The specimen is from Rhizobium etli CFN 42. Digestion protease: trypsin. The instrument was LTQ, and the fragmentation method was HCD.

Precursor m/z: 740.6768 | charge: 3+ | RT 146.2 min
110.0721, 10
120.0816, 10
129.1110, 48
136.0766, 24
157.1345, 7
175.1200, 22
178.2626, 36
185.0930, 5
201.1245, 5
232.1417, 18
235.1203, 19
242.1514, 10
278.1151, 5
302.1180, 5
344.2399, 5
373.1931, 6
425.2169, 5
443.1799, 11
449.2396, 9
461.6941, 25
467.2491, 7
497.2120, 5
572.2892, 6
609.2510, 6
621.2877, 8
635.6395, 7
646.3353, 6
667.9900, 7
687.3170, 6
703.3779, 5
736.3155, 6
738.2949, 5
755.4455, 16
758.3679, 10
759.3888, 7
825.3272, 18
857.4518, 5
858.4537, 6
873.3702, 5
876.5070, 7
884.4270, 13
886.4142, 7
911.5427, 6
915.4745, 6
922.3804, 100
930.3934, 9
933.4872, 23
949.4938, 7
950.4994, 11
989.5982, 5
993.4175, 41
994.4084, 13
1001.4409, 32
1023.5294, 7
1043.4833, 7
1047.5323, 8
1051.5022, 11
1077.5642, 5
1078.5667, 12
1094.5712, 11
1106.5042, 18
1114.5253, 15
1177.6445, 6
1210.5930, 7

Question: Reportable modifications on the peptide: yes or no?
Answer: No, there is none to report.

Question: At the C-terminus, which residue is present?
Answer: Arginine, R.

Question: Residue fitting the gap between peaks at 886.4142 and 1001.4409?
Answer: The residue mass of aspartate (D) is 115.0269, which matches the gap of 115.0267.

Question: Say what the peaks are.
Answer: 175.1200 -> y_1+ +R, 232.1417 -> y_2+ +G, 609.2510 -> y_5+ +MMD, 738.2949 -> y_6+ +E, 825.3272 -> y_7+ +S, 922.3804 -> y_8+ +P, 461.6941 -> y_8++, 993.4175 -> y_9+ +A, 497.2120 -> y_9++, 1106.5042 -> y_10+ +I, 242.1514 -> b_3+ +AAV, 373.1931 -> b_4+ +M, 572.2892 -> b_6+ +QA, 687.3170 -> b_7+ +D, 886.4142 -> b_10+ +AGA, 1001.4409 -> b_11+ +D, 1114.5253 -> b_12+ +I, 1210.5930 -> b_13-NH3+, 185.0930 -> int. PS

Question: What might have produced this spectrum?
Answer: AAVMQADAGADIIAPSEMMDGR
Chance of being right: 99%
Close rivals: none found

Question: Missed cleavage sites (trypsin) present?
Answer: None were missed.

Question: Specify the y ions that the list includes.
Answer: y1, y2, y5, y6, y7, y8, y9 and y10.